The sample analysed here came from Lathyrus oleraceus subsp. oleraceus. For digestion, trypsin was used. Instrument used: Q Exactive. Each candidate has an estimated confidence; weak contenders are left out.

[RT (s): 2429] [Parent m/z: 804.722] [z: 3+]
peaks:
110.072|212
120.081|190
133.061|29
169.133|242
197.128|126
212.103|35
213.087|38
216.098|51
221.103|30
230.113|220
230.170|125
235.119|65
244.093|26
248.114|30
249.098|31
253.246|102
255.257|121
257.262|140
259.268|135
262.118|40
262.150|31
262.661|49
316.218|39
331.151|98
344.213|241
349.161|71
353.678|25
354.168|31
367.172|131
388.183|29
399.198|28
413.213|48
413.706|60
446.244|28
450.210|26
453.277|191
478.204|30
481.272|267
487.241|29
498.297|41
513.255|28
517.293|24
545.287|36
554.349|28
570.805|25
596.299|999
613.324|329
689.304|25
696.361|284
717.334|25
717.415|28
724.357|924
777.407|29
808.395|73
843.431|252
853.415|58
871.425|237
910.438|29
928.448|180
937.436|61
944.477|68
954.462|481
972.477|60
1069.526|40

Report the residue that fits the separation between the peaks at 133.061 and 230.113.
The separation is 97.052, consistent with proline (P) at residue mass 97.053.

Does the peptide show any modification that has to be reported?
Reportable modification: yes; a TMT 6/10/11-plex tag on the N-terminus.

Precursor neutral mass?
2411.144 Da, where the mass equals 3 times (m/z − 1.00728).

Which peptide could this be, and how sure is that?
1. (tmt)-NHDQFTPVFNTSAQTQHPN (high)

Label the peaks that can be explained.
{"Imm-H": 110.07, "Imm-F": 120.08, "y1": 133.06, "internal-PV-28": 169.13, "internal-PV": 197.13, "y2-18": 212.10, "y2-17": 213.09, "internal-NT": 216.10, "y2": 230.11, "tag ion": 230.17, "internal-HP": 235.12, "internal-DQ": 244.09, "internal-FN": 262.12, "a1": 316.22, "b1": 344.21, "y3-18": 349.16, "b4-18^2": 353.68, "b4-17^2": 354.17, "y3": 367.17, "internal-TSAQ": 388.18, "a2": 453.28, "y4-17": 478.20, "b2": 481.27, "b3": 596.30, "a4": 696.36, "b4": 724.36, "a5": 843.43, "b5-18": 853.42, "b5": 871.43, "a6": 944.48, "b6-18": 954.46, "b6": 972.48, "b7": 1069.53}

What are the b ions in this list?
b1, b2, b3, b4, b5, b6 and b7.

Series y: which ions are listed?
y1, y2 and y3.

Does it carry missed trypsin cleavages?
Zero.

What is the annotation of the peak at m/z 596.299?
You are looking at b3 at m/z 596.299, which corresponds to the first 3 residues (NHD), charge 1+.